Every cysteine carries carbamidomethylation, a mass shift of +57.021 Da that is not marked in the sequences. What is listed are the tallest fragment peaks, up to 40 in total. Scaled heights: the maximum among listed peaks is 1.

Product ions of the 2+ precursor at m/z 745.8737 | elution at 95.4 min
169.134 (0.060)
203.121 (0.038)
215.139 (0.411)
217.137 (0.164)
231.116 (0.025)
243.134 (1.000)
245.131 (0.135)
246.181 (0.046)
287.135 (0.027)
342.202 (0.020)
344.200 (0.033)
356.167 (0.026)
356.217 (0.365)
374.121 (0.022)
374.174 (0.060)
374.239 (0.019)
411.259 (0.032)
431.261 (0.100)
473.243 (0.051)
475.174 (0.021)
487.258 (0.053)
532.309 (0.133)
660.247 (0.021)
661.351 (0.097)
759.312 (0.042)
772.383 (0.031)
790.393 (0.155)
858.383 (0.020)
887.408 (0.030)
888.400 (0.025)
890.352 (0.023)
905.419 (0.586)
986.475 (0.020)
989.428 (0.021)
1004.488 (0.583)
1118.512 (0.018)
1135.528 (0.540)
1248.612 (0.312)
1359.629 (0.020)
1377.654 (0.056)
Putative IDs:
* IEIMVDEETGQVK	99%
Mods: none; Formula: C63H107N15O24S; Calculated mass: 1489.7334 Da; Error: -0.4 ppm; Matched intensity: 94%; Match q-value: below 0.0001; From protein: Hydrogenase large subunit (mbhL1, O66895); Species: Aquifex aeolicus; Order not shown by the fragments: V12-K13
Assigned peaks: {"203.121": "int. MV-CO", "215.139": "a2", "217.137": "int. IM-CO", "231.116": "int. MV", "243.134": "b2", "245.131": "int. IM", "246.181": "y2", "287.135": "int. TGQ", "344.200": "int. IMV", "356.217": "b3", "374.121": "int. DEE", "374.174": "int. EIM", "374.239": "y3", "431.261": "y4", "473.243": "int. EIMV", "487.258": "b4", "532.309": "y5", "661.351": "y6", "772.383": "y7-H2O", "790.393": "y7", "887.408": "y8-H2O", "888.400": "y8-NH3", "905.419": "y8", "986.475": "y9-H2O", "1004.488": "y9", "1118.512": "y10-NH3", "1135.528": "y10", "1248.612": "y11", "1377.654": "y12"}

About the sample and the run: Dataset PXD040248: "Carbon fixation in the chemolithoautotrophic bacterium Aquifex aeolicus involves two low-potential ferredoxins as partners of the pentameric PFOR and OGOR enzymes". Taxon: Aquifex aeolicus. Shotgun proteomic profiling of the chemolithoautotrophic hyperthermophile Aquifex aeolicus grown on hydrogen, thiosulfate and CO2, to check which carbon fixation enzymes (reverse TCA cycle, putative Wood-Ljungdahl-like pathway) are produced. These two runs are duplicate total-protein extracts prepared with the S-Trap method; there is no experimental contrast. The peptides result from digestion with trypsin. Instrument: Q Exactive, HCD.